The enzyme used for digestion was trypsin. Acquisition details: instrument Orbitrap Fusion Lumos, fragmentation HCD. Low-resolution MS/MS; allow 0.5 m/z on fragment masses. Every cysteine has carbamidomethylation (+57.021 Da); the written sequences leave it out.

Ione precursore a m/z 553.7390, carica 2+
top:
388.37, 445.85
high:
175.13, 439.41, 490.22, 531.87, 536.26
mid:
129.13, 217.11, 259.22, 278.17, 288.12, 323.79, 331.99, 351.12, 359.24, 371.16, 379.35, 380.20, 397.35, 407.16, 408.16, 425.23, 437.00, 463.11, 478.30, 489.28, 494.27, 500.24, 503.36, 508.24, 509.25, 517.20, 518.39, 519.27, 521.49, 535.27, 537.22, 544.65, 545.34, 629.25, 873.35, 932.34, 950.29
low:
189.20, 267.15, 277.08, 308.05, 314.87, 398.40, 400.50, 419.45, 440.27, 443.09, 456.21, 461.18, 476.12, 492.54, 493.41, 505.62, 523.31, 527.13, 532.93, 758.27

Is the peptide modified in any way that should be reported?
No reportable modification.

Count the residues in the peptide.
9 residues in total.

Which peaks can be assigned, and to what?
y1 +R (175.13); y4 +EGR (517.20); y4++ (259.22); y5++ +E (323.79); y7++ +DE (445.85); y8++ +D (503.36); b2 +TD (217.11); b3 +D (331.99); b4 +E (461.18); b8 (932.34); y3-NH3 (371.16); y4-NH3 (500.24); y5-NH3 (629.25); y7-NH3 (873.35); b4-H2O (443.09); a2 (189.20); y3 or y6++ (388.37); precursor-H2O++ (544.65)

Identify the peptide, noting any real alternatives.
TDDEEEGRR
ID confidence: 99%

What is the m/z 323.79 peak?
For m/z 323.79, the assignment is y5++: the last 5 residues (EEGRR), charge 2+.

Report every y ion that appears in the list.
y1, y4, y5, y7 and y8.

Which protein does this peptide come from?
FERM, ARHGEF and pleckstrin domain-containing protein 1 (Farp1, F8VPU2), residues 527 to 535.